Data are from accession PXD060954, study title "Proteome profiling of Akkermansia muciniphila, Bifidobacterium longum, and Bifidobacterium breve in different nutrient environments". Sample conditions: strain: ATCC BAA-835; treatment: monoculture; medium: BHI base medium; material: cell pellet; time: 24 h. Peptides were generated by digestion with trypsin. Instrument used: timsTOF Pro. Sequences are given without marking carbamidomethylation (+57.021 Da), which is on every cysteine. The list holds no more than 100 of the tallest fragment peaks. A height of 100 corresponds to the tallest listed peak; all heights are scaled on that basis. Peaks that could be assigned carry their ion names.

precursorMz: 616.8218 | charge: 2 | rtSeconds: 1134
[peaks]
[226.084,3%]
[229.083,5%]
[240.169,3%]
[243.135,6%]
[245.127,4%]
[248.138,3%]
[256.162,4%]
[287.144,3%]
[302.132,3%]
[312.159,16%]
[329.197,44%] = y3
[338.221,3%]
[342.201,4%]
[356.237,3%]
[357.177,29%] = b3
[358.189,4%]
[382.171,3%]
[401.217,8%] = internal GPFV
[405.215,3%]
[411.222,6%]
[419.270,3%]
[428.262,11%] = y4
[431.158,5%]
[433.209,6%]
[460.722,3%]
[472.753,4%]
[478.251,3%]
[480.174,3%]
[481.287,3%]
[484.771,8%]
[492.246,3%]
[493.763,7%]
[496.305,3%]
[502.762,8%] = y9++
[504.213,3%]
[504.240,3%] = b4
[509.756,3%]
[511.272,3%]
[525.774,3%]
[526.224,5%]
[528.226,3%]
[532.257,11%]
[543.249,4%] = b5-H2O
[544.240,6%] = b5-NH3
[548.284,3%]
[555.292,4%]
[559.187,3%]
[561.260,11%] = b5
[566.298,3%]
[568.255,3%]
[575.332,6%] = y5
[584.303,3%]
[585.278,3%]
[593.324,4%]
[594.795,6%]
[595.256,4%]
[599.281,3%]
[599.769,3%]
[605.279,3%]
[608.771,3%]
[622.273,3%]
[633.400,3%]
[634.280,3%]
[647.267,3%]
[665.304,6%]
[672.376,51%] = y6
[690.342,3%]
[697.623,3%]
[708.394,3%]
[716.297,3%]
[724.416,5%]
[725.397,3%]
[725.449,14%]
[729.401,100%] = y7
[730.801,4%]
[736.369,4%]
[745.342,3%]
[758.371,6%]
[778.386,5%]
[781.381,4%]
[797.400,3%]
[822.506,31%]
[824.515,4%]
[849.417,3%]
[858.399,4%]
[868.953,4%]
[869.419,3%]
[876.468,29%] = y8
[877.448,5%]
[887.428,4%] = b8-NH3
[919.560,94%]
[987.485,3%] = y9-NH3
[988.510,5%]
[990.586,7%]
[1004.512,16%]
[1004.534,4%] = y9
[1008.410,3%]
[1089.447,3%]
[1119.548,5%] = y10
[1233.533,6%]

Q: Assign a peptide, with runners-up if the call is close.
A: {"LDQFGPFVPGR": "99%"}
Further peaks fit a co-eluting peptide: ELAPPPPLSAIK, 2+, precursor 616.86. Ions: 243.135 is b2, 411.222 is b4, 725.449 is y7, 822.506 is y8, 919.560 is y9